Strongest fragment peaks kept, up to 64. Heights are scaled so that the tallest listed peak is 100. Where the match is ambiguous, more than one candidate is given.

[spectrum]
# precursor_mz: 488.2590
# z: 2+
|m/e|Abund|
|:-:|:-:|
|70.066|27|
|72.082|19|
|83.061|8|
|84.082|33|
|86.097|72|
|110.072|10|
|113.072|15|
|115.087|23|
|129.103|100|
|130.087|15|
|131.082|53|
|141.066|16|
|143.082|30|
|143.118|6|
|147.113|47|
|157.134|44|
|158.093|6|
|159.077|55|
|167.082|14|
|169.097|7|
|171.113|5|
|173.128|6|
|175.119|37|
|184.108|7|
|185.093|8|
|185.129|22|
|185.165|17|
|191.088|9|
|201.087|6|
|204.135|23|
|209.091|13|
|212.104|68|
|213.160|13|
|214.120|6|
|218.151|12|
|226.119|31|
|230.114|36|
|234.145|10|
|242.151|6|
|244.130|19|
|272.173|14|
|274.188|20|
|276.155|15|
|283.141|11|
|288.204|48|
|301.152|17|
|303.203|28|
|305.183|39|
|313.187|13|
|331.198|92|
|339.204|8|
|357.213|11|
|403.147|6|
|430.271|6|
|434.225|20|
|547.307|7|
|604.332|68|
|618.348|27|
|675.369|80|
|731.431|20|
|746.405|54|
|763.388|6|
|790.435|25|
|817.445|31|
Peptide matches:
* ASAAAGLESAK (prob. 99%)
Modifications: none
Formula: C40H70N12O16
Theoretical neutral mass: 974.5033 Da
Backbone bonds with an ion: 9 of 10
Protein match: Ribosome-binding factor A (rbfA, A0ABY3YX33)
Observed mass: 974.503 Da
Fragment assignments: 147.113 = y1; 218.151 = y2; 305.183 = y3; 434.225 = y4; 547.307 = y5; 604.332 = y6; 675.369 = y7; 746.405 = y8; 817.445 = y9; 159.077 = b2; 230.114 = b3; 301.152 = b4; 129.103 = y1-H2O; 130.087 = y1-NH3; 141.066 = b2-H2O; 212.104 = b3-H2O; 283.141 = b4-H2O; 131.082 = a2; 115.087 = int AA-CO; 143.082 = int AA; 143.118 = int GL-CO; 171.113 = int GL; 214.120 = int AAA; 242.151 = int AGL; 313.187 = int AAGL; 84.082 = imm(K-NH3); 86.097 = imm(L/I)

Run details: Organism of origin: Streptomyces rimosus subsp. rimosus. Recorded for this sample: material: cells. Protein digestion was performed with trypsin. Acquisition was done on Q Exactive HF. Multiply charged fragments may be listed at their singly charged m/z, since the data were charge-deconvoluted.